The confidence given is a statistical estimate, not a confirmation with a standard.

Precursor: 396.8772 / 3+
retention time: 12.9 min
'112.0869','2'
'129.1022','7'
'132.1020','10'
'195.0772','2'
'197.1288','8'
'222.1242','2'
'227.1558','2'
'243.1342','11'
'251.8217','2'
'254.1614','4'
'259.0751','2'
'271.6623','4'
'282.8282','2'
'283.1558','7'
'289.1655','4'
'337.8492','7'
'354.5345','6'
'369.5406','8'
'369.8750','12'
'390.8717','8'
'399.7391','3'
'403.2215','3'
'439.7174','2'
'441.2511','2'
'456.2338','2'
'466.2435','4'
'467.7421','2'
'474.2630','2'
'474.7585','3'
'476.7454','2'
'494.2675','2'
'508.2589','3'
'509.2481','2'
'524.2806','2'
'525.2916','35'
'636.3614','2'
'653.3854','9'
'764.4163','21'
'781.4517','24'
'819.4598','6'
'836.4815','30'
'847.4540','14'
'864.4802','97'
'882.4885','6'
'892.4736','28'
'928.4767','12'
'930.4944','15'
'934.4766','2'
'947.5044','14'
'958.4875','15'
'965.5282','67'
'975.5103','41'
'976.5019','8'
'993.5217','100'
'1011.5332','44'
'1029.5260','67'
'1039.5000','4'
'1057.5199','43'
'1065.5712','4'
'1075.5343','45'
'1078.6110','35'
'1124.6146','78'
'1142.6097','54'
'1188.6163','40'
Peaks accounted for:
m/z 112.0869: immonium R-NH3
m/z 132.1020: y1
m/z 243.1342: y2-H2O
m/z 254.1614: b2
m/z 390.8717: p-H2O+++
m/z 456.2338: b7-NH3++
m/z 508.2589: b4-NH3
m/z 525.2916: b4
m/z 636.3614: b5-NH3
m/z 653.3854: b5
m/z 764.4163: b6-NH3
m/z 781.4517: b6
m/z 864.4802: b7-CH4SO
m/z 928.4767: b7
m/z 993.5217: b8-CH4SO
m/z 1029.5260: a8
m/z 1039.5000: b8-H2O
m/z 1057.5199: b8
m/z 1188.6163: p
Candidates, best first:
1. RPRDKQM(+15.99)EL	confident
Mods: oxidation on M7 | Elemental formula: C48H85N17O16S | Share of listed intensity explained: 45% | Bond coverage: 6 of 8 | Source protein: Protein HTATIP2 (HTATIP2, Q9BUP3) | Location: 216-224 | Protein's organism: Homo sapiens | Order not fixed by the main ion series: R1-P2, R3-D4

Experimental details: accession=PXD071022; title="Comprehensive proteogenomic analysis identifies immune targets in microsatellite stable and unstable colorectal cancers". Origin (species): Homo sapiens. The peptides were not produced by a protease digestion step. The spectra were recorded on Orbitrap Ascend.